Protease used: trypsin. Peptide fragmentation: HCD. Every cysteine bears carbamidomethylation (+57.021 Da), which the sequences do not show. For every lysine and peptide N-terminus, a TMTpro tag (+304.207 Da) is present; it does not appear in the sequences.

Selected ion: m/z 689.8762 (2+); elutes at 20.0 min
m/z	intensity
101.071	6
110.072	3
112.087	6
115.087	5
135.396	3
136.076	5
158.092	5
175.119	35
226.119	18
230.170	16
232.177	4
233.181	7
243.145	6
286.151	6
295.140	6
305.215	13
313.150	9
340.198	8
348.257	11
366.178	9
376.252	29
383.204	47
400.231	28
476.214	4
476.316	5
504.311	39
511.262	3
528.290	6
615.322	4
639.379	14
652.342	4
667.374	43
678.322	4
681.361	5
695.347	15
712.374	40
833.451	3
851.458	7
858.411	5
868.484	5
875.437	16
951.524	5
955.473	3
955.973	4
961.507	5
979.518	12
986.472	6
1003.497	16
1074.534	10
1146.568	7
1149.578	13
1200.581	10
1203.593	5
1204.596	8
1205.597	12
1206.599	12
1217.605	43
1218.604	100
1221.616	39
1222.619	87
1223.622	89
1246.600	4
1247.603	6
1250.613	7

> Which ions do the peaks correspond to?
175.119 -> y1 +R; 400.231 -> y3 +PQ; 528.290 -> y4 +Q; 615.322 -> y5 +S; 712.374 -> y6 +P; 875.437 -> y7 +Y; 1003.497 -> y8 +Q; 376.252 -> b1 +A; 504.311 -> b2 +Q; 667.374 -> b3 +Y; 851.458 -> b5 +PS; 979.518 -> b6 +Q; 158.092 -> y1-NH3; 286.151 -> y2-NH3; 383.204 -> y3-NH3; 511.262 -> y4-NH3; 695.347 -> y6-NH3; 858.411 -> y7-NH3; 986.472 -> y8-NH3; 833.451 -> b5-H2O; 961.507 -> b6-H2O; 348.257 -> a1; 476.316 -> a2; 639.379 -> a3; 951.524 -> a6; 681.361 -> p-NH3^2; 226.119 -> QP internal; 295.140 -> PSQ-H2O internal; 313.150 -> PSQ internal; 476.214 -> QYPS internal; 101.071 -> Q immonium; 112.087 -> R-NH3 immonium; 136.076 -> Y immonium; 305.215 -> tag ion

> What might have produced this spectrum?
AQYPSQPQR
Assignment confidence: 99%
Alternatives: none in contention